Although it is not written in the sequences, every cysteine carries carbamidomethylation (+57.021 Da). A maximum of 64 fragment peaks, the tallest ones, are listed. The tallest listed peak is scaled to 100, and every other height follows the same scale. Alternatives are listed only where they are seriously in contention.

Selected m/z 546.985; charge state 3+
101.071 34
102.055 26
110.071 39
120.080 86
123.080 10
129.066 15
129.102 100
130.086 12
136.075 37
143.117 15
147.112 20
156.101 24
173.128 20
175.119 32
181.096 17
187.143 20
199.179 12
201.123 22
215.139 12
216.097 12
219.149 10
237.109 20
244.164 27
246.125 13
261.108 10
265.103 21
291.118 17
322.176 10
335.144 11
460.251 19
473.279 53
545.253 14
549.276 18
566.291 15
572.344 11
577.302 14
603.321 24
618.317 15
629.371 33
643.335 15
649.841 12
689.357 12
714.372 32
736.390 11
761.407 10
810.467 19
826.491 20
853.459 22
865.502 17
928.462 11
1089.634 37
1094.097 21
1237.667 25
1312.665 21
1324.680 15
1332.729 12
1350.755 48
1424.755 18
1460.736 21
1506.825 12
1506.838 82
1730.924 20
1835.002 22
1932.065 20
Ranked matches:
* KADQK[Lactyl]AVDLQILPK (prob. 0.25)
* K[Lactyl]ADQKAVDLQILPK (prob. 0.15)
The fragments leave the site open.
Explained peaks (first sequence): 129.10 -> y1-18, 101.07 -> Imm-Q, 714.37 -> b6, 244.16 -> y2, 826.49 -> y7, 147.11 -> y1, 643.34 -> b5, 130.09 -> y1-17, 928.46 -> b8, 322.18 -> b5^2

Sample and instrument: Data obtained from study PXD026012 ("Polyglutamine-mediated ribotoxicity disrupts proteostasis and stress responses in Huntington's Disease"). Species listed for the study: Homo sapiens and Mus musculus. Experimental condition: method: HCD, Orbitrap MS/MS peak list (MaxQuant). Digestion enzyme: trypsin. Where isotope peaks gave a fragment's charge, it was converted to its singly charged m/z.